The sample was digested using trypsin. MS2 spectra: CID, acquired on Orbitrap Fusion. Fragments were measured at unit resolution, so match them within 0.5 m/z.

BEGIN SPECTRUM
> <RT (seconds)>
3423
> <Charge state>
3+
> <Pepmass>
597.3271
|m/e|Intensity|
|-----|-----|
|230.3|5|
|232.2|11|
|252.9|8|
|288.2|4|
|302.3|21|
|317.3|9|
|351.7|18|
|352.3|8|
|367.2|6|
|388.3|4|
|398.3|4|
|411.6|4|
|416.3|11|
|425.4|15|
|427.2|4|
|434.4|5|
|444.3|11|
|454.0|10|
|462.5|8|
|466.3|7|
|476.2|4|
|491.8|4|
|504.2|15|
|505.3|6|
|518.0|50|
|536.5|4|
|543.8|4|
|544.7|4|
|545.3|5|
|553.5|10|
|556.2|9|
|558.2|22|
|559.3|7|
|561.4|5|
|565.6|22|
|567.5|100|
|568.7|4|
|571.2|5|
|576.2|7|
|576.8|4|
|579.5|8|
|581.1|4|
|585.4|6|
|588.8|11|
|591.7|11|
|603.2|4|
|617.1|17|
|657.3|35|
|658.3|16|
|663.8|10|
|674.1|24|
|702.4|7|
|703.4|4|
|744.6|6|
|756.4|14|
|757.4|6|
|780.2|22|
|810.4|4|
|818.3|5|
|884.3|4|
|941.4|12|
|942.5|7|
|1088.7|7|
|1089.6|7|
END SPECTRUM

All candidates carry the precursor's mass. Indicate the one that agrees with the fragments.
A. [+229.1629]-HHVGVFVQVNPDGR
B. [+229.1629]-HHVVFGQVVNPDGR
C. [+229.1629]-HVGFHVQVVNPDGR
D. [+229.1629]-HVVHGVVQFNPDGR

Which one? B, [+229.1629]-HHVVFGQVVNPDGR. For the b and y ions, the match counts are 16 for A, 23 for B, 15 for C and 14 for D.

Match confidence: very high
Assigned peaks: 567.5 (b(8)^2), 518.0 (b(7)^2), 657.3 (y(6)), 674.1 (b(10)^2), 780.2 (b(12)^2), 558.2 (y(5)), 302.3 (b(3)^2), 351.7 (b(4)^2), 617.1 (b(9)^2), 658.3 (y(6) 13C), 425.4 (b(5)^2), 504.2 (b(2)), 756.4 (y(7)), 941.4 (y(9)), 591.7 (precursor-H2O^3), 444.3 (y(4)), 232.2 (y(2)), 454.0 (b(6)^2), 252.9 (b(2)^2), 702.4 (b(4)), 559.3 (y(5) 13C), 942.5 (y(9) 13C), 505.3 (b(2) 13C), 367.2 (b(1)), 757.4 (y(7) 13C), 427.2 (y(4)-NH3)